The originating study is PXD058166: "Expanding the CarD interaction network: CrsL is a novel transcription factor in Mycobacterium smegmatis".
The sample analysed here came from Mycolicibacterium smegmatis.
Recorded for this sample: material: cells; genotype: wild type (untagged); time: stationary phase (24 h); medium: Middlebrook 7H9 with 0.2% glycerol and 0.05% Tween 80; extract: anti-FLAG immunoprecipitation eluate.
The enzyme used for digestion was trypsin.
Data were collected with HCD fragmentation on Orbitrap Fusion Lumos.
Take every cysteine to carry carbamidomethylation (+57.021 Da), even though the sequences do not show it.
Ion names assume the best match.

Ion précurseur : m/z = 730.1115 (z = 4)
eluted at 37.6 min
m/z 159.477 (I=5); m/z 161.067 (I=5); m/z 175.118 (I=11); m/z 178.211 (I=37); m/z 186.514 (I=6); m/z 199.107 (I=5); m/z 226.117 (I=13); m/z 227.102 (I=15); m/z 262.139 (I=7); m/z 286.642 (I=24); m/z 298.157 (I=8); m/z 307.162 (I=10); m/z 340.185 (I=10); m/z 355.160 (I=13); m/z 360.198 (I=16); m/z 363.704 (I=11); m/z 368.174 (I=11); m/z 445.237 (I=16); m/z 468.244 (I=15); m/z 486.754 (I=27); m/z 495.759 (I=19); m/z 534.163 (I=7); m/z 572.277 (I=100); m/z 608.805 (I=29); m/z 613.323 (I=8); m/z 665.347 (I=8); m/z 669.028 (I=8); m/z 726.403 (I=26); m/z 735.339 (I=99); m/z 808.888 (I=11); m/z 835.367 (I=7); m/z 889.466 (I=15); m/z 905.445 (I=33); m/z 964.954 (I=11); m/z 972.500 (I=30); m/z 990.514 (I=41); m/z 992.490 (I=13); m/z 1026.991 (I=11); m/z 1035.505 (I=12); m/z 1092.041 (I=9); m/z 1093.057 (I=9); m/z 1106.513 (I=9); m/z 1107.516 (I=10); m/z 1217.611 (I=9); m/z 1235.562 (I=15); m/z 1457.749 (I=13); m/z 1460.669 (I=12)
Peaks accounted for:
y1: 175.118
int(TP): 199.107
int(QP): 226.117
int(PE): 227.102
y5++: 286.642
b5-H2O++: 298.157
b5++: 307.162
int(PEL): 340.185
int(PQE): 355.160
y3: 360.198
b6++: 363.704
y6++: 368.174
b7++: 445.237
int(PELQ): 468.244
b8-H2O++: 486.754
b8++: 495.759
y5: 572.277
b10++: 608.805
b5: 613.323
b11++: 665.347
b6: 726.403
y6: 735.339
b7: 889.466
y8: 905.445
b8-H2O: 972.500
b8: 990.514
b18-NH3++: 1026.991
b18++: 1035.505
b19++: 1092.041
y10: 1106.513
y10 isotope: 1107.516
y11: 1235.562
b12: 1457.749
y13: 1460.669
Candidate peptides:
1) RFHTALYTPELQPQENSGIYPDNAR [0.99]
Elemental formula: C129H193N37O41
Theoretical neutral mass: 2916.4155 Da
Mass error: +0.5 ppm
Share of listed intensity explained: 84%
Taxon: Mycolicibacterium smegmatis
Precursor neutral mass: 2916.417 Da
Residues the ladder does not order: R1-A5, P9-E10, P13-Q14, N16-S17, P21-D22, N23-A24